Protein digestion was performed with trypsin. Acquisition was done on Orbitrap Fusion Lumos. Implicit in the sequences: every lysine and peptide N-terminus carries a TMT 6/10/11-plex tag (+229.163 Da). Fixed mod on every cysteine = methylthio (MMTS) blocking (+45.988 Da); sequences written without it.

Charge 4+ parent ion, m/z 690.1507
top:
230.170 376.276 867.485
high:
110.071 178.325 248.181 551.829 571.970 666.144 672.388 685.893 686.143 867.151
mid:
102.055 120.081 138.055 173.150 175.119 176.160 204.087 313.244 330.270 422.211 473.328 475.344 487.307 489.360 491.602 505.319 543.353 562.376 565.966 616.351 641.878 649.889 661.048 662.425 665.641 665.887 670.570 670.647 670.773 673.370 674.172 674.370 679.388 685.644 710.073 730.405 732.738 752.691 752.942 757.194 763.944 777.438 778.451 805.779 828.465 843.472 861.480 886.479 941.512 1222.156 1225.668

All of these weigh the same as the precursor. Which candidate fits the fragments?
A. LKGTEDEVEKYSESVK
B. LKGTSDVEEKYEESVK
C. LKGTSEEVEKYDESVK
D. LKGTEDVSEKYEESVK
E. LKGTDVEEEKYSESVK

Pick A, LKGTEDEVEKYSESVK. The b and y ions that match come to 14 for A, 5 for B, 5 for C, 7 for D and 11 for E.

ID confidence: very strong
Matched peaks:
376.276	y(1)
475.344	y(2)
562.376	y(3)
778.451	y(5)
941.512	y(6)
649.889	y(7)²⁺
763.944	y(9)²⁺
828.465	y(10)²⁺
805.779	y(15)³⁺
551.829	b(6)²⁺
616.351	b(7)²⁺
665.887	b(8)²⁺
730.405	b(9)²⁺
732.738	b(13)³⁺
685.644	precursor-H2O⁴⁺
685.893	precursor-NH3⁴⁺
102.055	immonium E
230.170	whole tag
686.143	precursor-NH3⁴⁺ M+1